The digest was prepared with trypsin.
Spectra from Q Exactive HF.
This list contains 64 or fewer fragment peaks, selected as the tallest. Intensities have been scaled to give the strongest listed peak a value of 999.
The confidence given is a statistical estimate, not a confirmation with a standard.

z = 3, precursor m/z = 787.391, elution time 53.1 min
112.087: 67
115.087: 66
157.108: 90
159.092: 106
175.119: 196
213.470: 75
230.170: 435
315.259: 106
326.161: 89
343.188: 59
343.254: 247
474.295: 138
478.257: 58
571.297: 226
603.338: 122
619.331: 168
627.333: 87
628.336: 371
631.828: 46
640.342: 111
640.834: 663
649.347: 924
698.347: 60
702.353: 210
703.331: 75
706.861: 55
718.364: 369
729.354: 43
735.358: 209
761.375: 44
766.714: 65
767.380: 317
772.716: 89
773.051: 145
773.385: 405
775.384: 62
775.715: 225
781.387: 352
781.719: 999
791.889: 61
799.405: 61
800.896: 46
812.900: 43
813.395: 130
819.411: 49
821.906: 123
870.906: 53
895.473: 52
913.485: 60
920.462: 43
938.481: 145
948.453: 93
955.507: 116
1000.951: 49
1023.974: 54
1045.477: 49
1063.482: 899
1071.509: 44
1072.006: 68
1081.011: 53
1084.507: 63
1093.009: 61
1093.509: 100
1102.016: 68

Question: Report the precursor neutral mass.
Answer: 2359.151 Da, from (m/z − 1.00728) × 3.

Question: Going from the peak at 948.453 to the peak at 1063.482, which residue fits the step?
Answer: The two peaks differ by 115.029; this matches aspartate (D), residue mass 115.027.

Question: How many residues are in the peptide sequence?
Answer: Its length is 18 residues.

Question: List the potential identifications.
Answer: (tmt)-LMEDTEDWRPRPGTGQSR
Est. probability: 0.99

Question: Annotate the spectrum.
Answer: 112.087 is imm R-NH3, 157.108 is y1-H2O, 159.092 is imm W, 175.119 is y1, 230.170 is whole tag, 315.259 is a1, 343.188 is internal WR, 343.254 is b1, 474.295 is b2, 478.257 is y9(2+), 603.338 is b3, 640.342 is y11-H2O(2+), 640.834 is y11-NH3(2+), 649.347 is y11(2+), 698.347 is y12-NH3(2+), 702.353 is y7, 703.331 is b9(2+), 706.861 is y12(2+), 718.364 is b4, 781.387 is precursor-H2O(3+), 781.719 is precursor-NH3(3+), 812.900 is y14-H2O(2+), 813.395 is y14-NH3(2+), 819.411 is b5, 821.906 is y14(2+), 870.906 is y15-NH3(2+), 920.462 is a6, 938.481 is y9-NH3, 948.453 is b6, 955.507 is y9, 1000.951 is y17-NH3(2+), 1045.477 is b7-H2O, 1063.482 is b7